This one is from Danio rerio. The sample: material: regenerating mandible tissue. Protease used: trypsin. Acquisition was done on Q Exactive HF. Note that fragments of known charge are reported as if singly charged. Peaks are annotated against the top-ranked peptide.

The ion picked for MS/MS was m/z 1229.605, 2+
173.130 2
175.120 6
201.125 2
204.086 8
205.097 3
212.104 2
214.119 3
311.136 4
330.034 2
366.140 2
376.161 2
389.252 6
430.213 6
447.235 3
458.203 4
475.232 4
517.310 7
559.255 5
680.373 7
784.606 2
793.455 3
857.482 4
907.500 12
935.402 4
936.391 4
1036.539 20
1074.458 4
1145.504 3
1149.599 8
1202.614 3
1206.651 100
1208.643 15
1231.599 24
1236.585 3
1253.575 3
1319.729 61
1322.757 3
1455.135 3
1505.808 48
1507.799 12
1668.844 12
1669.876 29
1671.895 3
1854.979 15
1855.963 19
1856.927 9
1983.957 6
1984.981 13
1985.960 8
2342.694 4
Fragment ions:
175.120 → y1 +R
389.252 → y3 +LT
517.310 → y4 +Q
680.373 → y5 +Y
793.455 → y6 +L
907.500 → y7 +N
1036.539 → y8 +E
1206.651 → y10 +GL
1319.729 → y11 +L
1505.808 → y12 +W
1983.957 → y16
205.097 → b2 +GF
376.161 → b4 +GN
475.232 → b5 +V
458.203 → b5-NH3
935.402 → b9-H2O
447.235 → a5
214.119 → internal NV
Peptide call: GFGNVEGEYWLGLENLYQLTR, confident
Mods: none
Elemental formula: C113H164N28O34
Explained intensity: 56%
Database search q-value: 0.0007